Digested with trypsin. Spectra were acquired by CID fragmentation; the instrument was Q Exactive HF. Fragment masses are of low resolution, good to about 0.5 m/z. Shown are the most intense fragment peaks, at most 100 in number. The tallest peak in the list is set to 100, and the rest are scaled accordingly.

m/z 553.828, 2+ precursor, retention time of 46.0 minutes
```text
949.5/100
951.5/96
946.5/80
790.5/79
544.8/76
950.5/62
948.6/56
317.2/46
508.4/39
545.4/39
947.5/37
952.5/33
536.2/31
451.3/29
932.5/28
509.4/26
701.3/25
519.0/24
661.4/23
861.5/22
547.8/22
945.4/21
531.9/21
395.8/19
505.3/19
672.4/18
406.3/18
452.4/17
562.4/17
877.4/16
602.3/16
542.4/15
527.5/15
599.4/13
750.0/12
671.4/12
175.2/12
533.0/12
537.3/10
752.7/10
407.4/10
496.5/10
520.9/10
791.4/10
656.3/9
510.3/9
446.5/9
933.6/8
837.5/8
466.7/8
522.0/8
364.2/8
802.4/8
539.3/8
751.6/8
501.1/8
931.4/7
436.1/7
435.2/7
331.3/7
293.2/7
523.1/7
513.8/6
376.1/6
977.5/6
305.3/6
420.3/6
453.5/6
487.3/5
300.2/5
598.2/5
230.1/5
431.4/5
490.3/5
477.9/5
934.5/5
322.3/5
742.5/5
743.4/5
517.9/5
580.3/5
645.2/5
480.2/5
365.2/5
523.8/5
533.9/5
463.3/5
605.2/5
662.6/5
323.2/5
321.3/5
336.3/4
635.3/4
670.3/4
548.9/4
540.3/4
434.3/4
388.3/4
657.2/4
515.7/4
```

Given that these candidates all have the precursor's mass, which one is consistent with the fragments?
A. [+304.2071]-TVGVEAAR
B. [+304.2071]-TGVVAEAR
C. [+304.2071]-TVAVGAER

Answer: A

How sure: secure, 99%
Peak annotations: 175.2: y1, 317.2: y3, 602.3: y6, 701.3: y7, 406.3: b1, 505.3: b2, 562.4: b3, 661.4: b4, 790.5: b5, 861.5: b6, 932.5: b7, 300.2: y3-NH3, 487.3: b2-H2O, 544.8: parent-H2O 2+, 662.6: b4 M+1, 791.4: b5 M+1, 933.6: b7 M+1